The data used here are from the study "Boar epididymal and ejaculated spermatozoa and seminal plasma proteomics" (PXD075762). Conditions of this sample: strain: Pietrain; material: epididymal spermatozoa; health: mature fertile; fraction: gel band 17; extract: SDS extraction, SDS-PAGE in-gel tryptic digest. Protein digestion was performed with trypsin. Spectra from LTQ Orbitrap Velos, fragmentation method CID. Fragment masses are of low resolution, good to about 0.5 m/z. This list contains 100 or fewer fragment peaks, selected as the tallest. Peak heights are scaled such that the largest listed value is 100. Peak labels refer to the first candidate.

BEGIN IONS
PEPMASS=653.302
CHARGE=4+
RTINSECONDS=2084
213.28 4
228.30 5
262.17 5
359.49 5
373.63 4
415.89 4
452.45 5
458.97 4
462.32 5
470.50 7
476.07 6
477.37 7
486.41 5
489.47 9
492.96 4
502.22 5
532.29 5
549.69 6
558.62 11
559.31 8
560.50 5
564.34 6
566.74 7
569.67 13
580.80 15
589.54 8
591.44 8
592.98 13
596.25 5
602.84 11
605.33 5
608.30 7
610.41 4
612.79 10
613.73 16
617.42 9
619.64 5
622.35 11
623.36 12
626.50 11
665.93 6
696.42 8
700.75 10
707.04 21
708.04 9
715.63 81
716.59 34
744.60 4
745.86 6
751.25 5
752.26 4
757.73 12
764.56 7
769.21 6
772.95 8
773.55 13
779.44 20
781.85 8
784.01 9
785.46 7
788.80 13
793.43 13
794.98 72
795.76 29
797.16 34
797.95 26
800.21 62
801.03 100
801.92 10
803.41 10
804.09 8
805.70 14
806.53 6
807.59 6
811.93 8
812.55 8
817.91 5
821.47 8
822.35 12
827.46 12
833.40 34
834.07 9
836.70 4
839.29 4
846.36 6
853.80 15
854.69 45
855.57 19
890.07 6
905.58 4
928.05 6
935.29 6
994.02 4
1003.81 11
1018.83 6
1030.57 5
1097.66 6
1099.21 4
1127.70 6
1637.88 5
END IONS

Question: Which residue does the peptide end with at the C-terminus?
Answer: K, lysine.

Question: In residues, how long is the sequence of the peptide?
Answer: 21 amino acid residues.

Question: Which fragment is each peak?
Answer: 715.63 (y11^2), 800.21 (y19^3), 833.40 (y20^3), 797.16 (y12^2), 853.80 (y13^2), 569.67 (y13^3), 822.35 (b20^3), 623.36 (b15^3), 622.35 (y10^2), 558.62 (y9^2), 803.41 (b19^3), 591.44 (b10^2), 470.50 (b4), 213.28 (b2)

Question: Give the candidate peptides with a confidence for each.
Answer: IVKETEGM(ox)NYWQGWKNHC(cam)EGK [99%]

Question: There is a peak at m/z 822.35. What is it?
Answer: At m/z 822.35 the ion is b20^3, which denotes the first 20 residues (IVKETEGMNYWQGWKNHCEG), charge 3+.

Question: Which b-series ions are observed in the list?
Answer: b2, b4, b10, b15, b19 and b20.

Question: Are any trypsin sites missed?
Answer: 2; cleavage was missed after K3 and K15.